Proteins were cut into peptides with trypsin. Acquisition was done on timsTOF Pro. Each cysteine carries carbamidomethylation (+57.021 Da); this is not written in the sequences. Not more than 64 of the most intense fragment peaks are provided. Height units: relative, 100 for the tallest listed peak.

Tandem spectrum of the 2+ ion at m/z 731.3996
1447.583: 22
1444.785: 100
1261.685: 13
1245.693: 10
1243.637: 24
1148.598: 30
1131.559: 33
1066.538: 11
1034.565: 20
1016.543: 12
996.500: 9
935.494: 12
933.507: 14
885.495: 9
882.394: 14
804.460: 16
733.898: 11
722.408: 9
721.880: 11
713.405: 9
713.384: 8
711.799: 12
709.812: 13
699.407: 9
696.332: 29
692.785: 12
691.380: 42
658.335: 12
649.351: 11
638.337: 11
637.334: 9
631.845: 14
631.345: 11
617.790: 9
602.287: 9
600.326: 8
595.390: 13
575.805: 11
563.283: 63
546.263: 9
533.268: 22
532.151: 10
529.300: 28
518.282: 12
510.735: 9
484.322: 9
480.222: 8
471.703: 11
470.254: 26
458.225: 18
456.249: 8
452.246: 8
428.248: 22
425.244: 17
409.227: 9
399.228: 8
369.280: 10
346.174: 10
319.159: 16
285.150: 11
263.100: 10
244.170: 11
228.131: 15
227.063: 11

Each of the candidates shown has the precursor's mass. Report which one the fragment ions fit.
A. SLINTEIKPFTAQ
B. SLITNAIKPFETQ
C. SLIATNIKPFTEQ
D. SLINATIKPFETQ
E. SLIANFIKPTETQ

It's A: SLINTEIKPFTAQ. A count of matched b and y ions gives 12 for A, 6 for B, 4 for C, 6 for D and 3 for E.

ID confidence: high, 99%
Peak labels: 319.159 (y3) | 428.248 (b4) | 458.225 (INTE internal) | 529.300 (b5) | 546.263 (y5-17) | 563.283 (y5) | 631.345 (y11^2) | 631.845 (y11^2 13C) | 658.335 (b6) | 691.380 (y6) | 804.460 (y7) | 933.507 (y8) | 1016.543 (y9-18) | 1034.565 (y9) | 1131.559 (y10-17) | 1148.598 (y10) | 1261.685 (y11)